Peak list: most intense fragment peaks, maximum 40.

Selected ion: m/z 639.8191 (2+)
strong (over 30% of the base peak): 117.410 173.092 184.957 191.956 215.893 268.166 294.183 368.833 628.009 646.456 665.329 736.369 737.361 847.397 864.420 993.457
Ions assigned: 294.18 = y2 +FK, 665.33 = y6, 736.37 = y7 +A, 864.42 = y8 +Q, 993.46 = y9 +E, 173.09 = b2 +AT, 847.40 = y8-NH3, 268.17 = b3-H2O
Possible peptides:
- ATLEQANAADFK - 99%
Monoisotopic mass: 1277.6252 Da
Share of listed intensity explained: 63%
Bond coverage: 6 of 11
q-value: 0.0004
Protein match: Probable tRNA sulfurtransferase (thiI, A0A4V1GLS2)
Location: 90-101

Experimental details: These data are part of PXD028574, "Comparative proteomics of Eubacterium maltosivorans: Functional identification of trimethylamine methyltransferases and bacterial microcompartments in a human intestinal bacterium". Material from Eubacterium maltosivorans was analysed. Recorded for this sample: material: cells; medium: basal medium with 2.5 g/L peptone and 2.5 g/L yeast extract; time: late exponential phase. Digestion: trypsin. Fragmentation by HCD; spectra measured on Orbitrap Exploris 480.